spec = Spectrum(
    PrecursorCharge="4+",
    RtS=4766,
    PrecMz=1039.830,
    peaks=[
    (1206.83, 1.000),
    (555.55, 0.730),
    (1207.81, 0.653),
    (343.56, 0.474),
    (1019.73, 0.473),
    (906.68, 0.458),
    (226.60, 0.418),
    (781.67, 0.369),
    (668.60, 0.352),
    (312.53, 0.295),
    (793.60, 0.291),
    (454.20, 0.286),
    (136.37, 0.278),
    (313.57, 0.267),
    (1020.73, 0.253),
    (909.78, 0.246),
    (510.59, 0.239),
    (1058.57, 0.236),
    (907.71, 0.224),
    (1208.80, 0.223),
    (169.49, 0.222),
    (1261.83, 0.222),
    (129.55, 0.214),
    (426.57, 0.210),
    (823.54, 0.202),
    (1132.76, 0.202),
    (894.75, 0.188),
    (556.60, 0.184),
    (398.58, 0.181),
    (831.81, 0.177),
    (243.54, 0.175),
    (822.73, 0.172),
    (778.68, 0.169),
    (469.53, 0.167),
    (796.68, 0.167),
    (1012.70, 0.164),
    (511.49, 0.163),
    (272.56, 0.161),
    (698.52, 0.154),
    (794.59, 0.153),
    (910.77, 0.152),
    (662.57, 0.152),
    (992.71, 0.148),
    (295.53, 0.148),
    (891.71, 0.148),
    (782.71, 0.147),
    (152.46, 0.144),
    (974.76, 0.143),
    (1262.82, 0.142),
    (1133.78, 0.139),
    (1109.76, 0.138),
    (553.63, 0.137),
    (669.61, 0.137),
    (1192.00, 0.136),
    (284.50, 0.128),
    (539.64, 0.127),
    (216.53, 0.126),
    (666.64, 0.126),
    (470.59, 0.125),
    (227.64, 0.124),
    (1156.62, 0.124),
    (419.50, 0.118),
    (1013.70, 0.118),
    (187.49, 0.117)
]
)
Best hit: RFDTAAMLILEANNTIAPVPKPGTTITIPSQLLLPDAPR [very strong, 99%]
Modified residues: none | Elemental formula: C187H311N49O55S | Matched intensity: 57% | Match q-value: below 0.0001 | Taxon: Escherichia coli | Residues the ladder does not order: R1-D3, T4-A6, E11-T15, P18-V19, P20-I28, S30-Q31, P35-D36, A37-R39
Identified fragments: y3+ at 343.56 | y5+ at 555.55 | y6+ at 668.60 | y7+ at 781.67 | y8+ at 894.75 | y10+ at 1109.76 | y11+ at 1206.83 | y20++ at 1058.57 | y22++ at 1156.62 | y23++ at 1192.00 | b3+ at 419.50 | b6+ at 662.57 | b7+ at 793.60 | b8+ at 906.68 | b8++ at 454.20 | b9+ at 1019.73 | b9++ at 510.59 | b10+ at 1132.76 | b15++ at 831.81 | b19-H2O++ at 1012.70 | b11+ or b24++ at 1261.83 | y5+ M+1 at 556.60 | y6+ M+1 at 669.61 | y7+ M+1 at 782.71 | b7+ M+1 at 794.59 | b8+ M+1 at 907.71 | b9+ M+1 at 1020.73 | b10+ M+1 at 1133.78 | y11+ M+1 at 1207.81

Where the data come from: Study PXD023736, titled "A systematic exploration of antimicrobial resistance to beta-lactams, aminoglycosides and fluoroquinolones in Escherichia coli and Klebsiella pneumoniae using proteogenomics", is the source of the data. Sampled organism(s): Escherichia coli. Sample conditions: material: cell pellet; medium: Mueller-Hinton II broth; time: overnight culture. Proteins were cut into peptides with trypsin. Mass spectrometer: Orbitrap Fusion Lumos. Fragmentation method: HCD. Fragment tolerance: 0.5 m/z.